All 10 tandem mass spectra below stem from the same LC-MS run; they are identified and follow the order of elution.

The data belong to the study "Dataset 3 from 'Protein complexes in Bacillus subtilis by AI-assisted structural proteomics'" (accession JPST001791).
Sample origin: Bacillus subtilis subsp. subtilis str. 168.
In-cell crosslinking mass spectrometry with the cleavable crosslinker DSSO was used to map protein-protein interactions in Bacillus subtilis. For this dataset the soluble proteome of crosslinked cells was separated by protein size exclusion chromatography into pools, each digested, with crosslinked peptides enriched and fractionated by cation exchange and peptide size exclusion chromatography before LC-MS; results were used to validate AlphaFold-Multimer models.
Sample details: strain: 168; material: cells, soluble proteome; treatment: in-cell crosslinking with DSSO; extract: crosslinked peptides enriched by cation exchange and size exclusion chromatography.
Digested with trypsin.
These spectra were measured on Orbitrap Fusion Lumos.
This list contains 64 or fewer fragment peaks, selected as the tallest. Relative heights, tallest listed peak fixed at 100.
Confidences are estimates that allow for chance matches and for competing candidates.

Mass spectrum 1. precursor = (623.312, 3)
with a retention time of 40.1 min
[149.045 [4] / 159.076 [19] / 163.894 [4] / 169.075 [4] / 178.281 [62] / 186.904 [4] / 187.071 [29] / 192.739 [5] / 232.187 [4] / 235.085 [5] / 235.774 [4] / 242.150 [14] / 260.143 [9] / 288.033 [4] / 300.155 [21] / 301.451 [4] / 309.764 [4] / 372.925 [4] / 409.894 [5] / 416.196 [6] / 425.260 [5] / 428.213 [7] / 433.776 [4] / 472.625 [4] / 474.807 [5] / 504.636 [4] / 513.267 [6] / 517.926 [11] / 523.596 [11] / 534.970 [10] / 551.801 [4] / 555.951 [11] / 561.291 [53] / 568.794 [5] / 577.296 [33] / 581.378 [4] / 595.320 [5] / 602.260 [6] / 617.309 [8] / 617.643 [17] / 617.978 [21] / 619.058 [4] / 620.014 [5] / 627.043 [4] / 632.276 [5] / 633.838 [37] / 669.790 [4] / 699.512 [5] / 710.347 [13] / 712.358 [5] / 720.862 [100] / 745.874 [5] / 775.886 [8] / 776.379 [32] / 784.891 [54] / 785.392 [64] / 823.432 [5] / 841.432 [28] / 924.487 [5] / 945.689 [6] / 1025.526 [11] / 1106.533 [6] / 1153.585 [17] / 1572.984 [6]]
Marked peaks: 595.320 y4, 710.347 y5, 823.432 y6, 924.487 y7, 1025.526 y8, 513.267 y8(2+), 1153.585 y10, 577.296 y10(2+), 633.838 y11(2+), 720.862 y12(2+), 784.891 y13(2+), 523.596 y13(3+), 841.432 y14(2+), 561.291 y14(3+), 187.071 b2, 300.155 b3, 428.213 b4, 602.260 b5, 775.886 y13-18(2+), 776.379 y13-17(2+), 159.076 a2, 617.309 precursor-18(3+), 242.150 int. LQ, 416.196 int. LQC[+71.0371], 617.643 precursor-18(3+) isotope, 617.978 precursor-18(3+) 2nd isotope, 785.392 y13(2+) isotope
Best match: GELQC[+71.0371]IGATTLDEYRK 90%

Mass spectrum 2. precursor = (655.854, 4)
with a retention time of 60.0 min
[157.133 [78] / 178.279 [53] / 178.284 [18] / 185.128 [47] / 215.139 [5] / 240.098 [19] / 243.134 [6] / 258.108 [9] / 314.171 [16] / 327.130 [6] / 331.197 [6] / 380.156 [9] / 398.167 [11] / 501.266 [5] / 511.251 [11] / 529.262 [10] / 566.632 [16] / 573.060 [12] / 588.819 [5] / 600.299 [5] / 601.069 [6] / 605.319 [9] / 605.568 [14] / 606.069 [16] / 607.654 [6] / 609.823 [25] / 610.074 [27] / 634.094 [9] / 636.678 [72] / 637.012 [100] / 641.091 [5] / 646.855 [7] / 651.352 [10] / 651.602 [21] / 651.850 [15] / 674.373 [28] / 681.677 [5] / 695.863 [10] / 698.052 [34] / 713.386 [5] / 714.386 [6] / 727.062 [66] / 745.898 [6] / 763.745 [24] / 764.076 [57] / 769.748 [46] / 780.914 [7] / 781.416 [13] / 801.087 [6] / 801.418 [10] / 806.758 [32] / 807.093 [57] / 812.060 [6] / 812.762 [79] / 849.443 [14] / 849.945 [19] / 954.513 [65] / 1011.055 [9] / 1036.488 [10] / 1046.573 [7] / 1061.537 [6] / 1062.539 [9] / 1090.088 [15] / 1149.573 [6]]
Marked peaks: 1036.488 y9, 1149.573 y10, 695.863 y12(2+), 780.914 y14(2+), 849.443 y15(2+), 566.632 y15(3+), 954.513 y17(2+), 636.678 y17(3+), 1011.055 y18(2+), 674.373 y18(3+), 1046.573 y19(2+), 698.052 y19(3+), 1090.088 y20(2+), 727.062 y20(3+), 769.748 y21(3+), 812.762 y22(3+), 609.823 y22(4+), 185.128 b2, 314.171 b3, 529.262 b5, 600.299 b6, 713.386 b7, 511.251 b5-18, 157.133 a2, 501.266 a5, 651.352 precursor-18(4+), 651.602 precursor-17(4+), 215.139 int. LE-28, 240.098 int. EQ-18, 243.134 int. LE, 258.108 int. EQ, 610.074 y22(4+) isotope, 637.012 y17(3+) isotope, 651.850 precursor-17(4+) isotope, 849.945 y15(2+) isotope
Best match: ALEQSALPIHAVQLIEDTSRETAK 90%

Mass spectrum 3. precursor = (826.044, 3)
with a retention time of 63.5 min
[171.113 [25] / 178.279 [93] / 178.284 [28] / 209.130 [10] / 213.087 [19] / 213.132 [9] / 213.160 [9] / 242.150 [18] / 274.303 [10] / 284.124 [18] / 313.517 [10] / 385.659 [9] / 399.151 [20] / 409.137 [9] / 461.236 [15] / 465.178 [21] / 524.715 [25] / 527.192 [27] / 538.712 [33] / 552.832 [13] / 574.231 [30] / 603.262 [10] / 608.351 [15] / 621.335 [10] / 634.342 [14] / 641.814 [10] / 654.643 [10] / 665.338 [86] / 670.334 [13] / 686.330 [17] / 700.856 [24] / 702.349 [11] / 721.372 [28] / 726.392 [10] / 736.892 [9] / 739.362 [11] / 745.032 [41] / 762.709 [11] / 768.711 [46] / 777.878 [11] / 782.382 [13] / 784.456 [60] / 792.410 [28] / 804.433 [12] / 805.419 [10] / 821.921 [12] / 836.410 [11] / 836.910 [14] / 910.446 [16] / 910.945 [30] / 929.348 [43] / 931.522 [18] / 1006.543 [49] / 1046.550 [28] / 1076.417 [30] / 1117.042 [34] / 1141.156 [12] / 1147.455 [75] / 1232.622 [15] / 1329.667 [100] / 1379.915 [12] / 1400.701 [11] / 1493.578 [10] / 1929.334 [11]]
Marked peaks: 461.236 y4, 784.456 y7, 931.522 y8, 1046.550 y9, 1232.622 y11, 1329.667 y12, 665.338 y12(2+), 1400.701 y13, 700.856 y13(2+), 527.192 b4, 929.348 b8, 465.178 b8(2+), 1076.417 b9, 538.712 b9(2+), 1147.455 b10, 574.231 b10(2+), 213.087 int. PD, 284.124 int. APD, 399.151 int. PDAD
Best match: HEEMPTM(+15.99)GFAPDADFPIINAEK 85%

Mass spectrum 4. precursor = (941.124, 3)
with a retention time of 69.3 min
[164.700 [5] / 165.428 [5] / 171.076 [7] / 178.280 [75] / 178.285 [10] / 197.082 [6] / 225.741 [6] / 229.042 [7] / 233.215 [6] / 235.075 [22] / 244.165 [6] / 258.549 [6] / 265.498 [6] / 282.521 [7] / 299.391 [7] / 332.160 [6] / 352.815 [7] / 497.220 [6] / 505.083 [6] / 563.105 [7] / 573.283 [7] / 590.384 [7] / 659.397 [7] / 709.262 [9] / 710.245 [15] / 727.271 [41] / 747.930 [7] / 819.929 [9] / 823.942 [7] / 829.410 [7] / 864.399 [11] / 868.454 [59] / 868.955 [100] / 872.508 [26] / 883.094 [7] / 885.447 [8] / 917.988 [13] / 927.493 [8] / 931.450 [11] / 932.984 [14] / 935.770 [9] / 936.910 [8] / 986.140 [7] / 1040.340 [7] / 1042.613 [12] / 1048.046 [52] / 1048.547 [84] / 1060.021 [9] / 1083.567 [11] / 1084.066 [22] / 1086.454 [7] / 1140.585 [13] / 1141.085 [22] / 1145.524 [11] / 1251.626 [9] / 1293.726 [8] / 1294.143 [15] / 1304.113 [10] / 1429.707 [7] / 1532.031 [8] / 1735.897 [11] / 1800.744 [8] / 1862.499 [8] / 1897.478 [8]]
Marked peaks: 872.508 y8, 1042.613 y10, 819.929 y15(2+), 1735.897 y16, 868.454 y16(2+), 917.988 y17(2+), 1048.046 y19(2+), 1083.567 y20(2+), 1140.585 y21(2+), 1294.143 y24(2+), 235.075 b2, 727.271 b7, 1086.454 b10, 171.076 b2-64, 709.262 b7-18, 710.245 b7-17, 332.160 int. APY, 868.955 y16(2+) isotope, 1048.547 y19(2+) isotope, 1084.066 y20(2+) isotope, 1141.085 y21(2+) isotope
Best match: SM(+15.99)SGYNAPYVPGWDTHGLPIETALTK 90%

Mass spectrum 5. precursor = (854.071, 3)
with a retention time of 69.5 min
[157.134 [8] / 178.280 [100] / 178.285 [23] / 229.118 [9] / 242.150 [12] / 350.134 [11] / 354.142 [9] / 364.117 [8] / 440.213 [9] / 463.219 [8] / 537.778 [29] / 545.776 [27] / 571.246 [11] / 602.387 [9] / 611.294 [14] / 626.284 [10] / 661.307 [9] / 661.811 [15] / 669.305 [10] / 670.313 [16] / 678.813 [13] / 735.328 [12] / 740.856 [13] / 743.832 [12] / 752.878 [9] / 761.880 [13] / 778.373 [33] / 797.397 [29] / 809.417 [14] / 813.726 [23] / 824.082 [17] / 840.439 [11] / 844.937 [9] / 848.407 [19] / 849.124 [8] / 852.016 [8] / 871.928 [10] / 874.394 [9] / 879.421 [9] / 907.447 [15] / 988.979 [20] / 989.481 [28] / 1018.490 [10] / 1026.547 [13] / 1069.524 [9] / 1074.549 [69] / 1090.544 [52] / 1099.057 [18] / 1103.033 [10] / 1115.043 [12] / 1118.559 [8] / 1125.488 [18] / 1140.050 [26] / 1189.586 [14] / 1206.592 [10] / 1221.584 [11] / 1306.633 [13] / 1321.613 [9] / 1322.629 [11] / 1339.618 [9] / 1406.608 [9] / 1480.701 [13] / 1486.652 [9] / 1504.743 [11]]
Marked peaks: 602.387 y6, 1074.549 y10, 537.778 y10(2+), 1221.584 y11, 611.294 y11(2+), 1322.629 y12, 354.142 b3, 778.373 b7, 879.421 b8, 440.213 b8(2+), 1125.488 b10, 1339.618 b12, 670.313 b12(2+), 1486.652 b13, 743.832 b13(2+), 989.481 y18-17(2+), 1321.613 b12-18
Best match: EHSPDLVTMDITM(+15.99)PEMDGITALK 85%

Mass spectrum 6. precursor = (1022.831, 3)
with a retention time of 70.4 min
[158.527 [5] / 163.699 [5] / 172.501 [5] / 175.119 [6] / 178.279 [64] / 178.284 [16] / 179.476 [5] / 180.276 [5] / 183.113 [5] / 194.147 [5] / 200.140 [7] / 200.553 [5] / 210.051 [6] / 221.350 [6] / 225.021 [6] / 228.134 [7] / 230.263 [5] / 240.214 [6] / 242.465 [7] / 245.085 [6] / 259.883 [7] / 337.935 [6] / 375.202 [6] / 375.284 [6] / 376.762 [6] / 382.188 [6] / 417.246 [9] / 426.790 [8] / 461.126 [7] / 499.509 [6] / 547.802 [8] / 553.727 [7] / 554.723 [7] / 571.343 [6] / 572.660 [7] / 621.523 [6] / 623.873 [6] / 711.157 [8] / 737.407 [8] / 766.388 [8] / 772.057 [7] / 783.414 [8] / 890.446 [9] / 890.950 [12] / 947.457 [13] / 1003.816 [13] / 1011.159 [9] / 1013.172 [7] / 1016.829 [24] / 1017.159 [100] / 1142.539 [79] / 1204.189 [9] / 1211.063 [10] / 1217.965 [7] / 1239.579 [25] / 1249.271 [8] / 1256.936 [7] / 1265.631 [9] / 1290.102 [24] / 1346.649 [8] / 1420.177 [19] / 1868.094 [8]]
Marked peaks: 175.119 y1, 417.246 y3, 890.446 y14(2+), 1142.539 y18(2+), 1211.063 y19(2+), 1239.579 y20(2+), 1290.102 y21(2+), 1346.649 y22(2+), 1420.177 y23(2+), 228.134 b2, 375.202 b3, 783.414 b7, 766.388 b7-17, 200.140 a2, 1016.829 precursor-18(3+), 1017.159 precursor-17(3+), 890.950 y14(2+) isotope
Best match: QVFLTGHPEYDTNTLLQEYERDLER 90%

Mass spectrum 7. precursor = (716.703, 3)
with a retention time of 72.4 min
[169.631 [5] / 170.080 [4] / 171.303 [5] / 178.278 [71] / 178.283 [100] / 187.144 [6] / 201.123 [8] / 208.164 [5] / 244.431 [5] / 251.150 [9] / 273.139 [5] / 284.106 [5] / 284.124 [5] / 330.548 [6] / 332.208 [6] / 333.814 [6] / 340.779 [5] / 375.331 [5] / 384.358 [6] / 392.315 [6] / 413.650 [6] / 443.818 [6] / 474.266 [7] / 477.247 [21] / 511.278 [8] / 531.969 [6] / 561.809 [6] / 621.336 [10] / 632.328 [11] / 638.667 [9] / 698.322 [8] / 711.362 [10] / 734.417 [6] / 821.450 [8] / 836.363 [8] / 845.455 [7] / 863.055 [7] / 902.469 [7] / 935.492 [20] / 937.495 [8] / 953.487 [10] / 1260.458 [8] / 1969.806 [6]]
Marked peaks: 474.266 y4, 621.336 y5, 734.417 y6, 821.450 y7, 935.492 y8, 251.150 b2, 953.487 b9, 477.247 b9(2+)
Best match: LHGLIGTNM(+15.99)IM(+15.99)NSIFGLER 90%

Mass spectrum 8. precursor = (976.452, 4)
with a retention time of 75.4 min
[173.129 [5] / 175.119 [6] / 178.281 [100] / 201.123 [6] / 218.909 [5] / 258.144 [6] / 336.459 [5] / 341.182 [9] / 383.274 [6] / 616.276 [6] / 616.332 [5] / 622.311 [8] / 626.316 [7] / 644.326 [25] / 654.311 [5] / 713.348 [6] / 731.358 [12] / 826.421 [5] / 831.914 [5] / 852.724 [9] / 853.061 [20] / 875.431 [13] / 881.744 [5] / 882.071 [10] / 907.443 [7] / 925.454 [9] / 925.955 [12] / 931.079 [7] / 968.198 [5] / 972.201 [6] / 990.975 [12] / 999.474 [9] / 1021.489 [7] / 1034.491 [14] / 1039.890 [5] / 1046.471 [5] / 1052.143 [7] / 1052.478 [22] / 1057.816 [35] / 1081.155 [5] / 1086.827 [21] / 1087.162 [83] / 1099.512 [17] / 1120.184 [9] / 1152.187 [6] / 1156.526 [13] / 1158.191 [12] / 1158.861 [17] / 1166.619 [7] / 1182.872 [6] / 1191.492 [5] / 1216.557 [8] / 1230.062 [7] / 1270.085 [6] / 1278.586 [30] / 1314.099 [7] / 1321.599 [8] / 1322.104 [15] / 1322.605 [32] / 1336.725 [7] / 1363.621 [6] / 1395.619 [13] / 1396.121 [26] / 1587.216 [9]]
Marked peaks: 175.119 y1, 622.311 y4, 907.443 y7, 1021.489 y8, 1321.599 y10, 925.454 y15(2+), 990.975 y16(2+), 1034.491 y17(2+), 1156.526 y19(2+), 1230.062 y20(2+), 1278.586 y21(2+), 852.724 y21(3+), 1322.104 y22(2+), 881.744 y22(3+), 1395.619 y23(2+), 1057.816 y27(3+), 1086.827 y28(3+), 1158.191 y30(3+), 258.144 b3, 644.326 b7, 731.358 b8, 999.474 b11, 1363.621 y23-64(2+), 341.182 b4-18, 626.316 b7-18, 713.348 b8-18, 616.332 a7, 616.276 int. PNGIM(+15.99)S, 853.061 y21(3+) isotope, 882.071 y22(3+) isotope, 925.955 y15(2+) isotope, 1087.162 y28(3+) isotope, 1322.605 y22(2+) isotope, 1396.121 y23(2+) isotope
Best match: GLSTADVSPNGIM(+15.99)SPFDESMTSLNLYHNGIDFYHR picked at isotope +1 90%

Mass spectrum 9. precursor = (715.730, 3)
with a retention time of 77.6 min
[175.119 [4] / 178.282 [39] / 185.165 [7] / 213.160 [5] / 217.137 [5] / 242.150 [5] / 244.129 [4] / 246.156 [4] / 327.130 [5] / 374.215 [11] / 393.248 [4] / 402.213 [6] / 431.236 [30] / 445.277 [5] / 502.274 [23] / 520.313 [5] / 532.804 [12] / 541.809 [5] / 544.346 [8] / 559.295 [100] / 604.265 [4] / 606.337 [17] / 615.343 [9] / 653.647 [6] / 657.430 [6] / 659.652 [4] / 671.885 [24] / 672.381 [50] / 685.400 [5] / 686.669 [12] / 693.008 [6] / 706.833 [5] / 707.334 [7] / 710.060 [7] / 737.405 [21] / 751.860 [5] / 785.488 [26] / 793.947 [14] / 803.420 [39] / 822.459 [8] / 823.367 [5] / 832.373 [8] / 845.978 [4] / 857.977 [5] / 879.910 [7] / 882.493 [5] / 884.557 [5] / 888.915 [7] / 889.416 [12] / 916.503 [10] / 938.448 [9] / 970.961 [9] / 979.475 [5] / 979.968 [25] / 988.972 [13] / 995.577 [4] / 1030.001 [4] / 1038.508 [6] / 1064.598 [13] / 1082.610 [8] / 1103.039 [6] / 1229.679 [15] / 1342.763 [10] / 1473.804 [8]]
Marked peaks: 175.119 y1, 246.156 y2, 374.215 y4, 431.236 y5, 502.274 y6, 559.295 y7, 672.381 y8, 803.420 y9, 402.213 y9(2+), 916.503 y10, 213.160 b2, 882.493 b8, 995.577 b9, 1082.610 b10, 541.809 b10(2+), 1229.679 b11, 615.343 b11(2+), 1342.763 b12, 671.885 b12(2+), 1473.804 b13, 737.405 b13(2+), 793.947 b14(2+), 822.459 b15(2+), 857.977 b16(2+), 1064.598 b10-18, 532.804 b10-18(2+), 606.337 b11-18(2+), 185.165 a2, 710.060 precursor-17(3+), 242.150 int. IGA, 244.129 int. DK
Best match: VLDKPISELSFLMIGAGGAAR 99%

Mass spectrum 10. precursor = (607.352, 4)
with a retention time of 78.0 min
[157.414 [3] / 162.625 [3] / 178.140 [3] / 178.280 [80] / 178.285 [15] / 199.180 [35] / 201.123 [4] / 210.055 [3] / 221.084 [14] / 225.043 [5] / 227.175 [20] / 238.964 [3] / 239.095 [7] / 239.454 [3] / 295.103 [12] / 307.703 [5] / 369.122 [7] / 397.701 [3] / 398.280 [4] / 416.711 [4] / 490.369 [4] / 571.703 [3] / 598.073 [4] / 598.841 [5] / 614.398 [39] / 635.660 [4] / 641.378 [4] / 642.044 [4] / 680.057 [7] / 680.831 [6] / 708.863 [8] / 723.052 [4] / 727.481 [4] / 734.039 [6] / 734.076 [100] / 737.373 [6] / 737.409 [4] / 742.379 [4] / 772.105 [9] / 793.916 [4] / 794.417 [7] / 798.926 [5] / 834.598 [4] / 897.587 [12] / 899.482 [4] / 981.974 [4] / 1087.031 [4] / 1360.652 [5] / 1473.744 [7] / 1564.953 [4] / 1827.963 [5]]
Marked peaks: 614.398 y5, 307.703 y5(2+), 727.481 y6, 897.587 y8, 641.378 y17(3+), 734.076 y19(3+), 227.175 b2, 708.863 b12(2+), 793.916 b14(2+), 199.180 a2, 794.417 b14(2+) isotope
Best match: IIYDLRPMALDDLGLIPTLRK 90%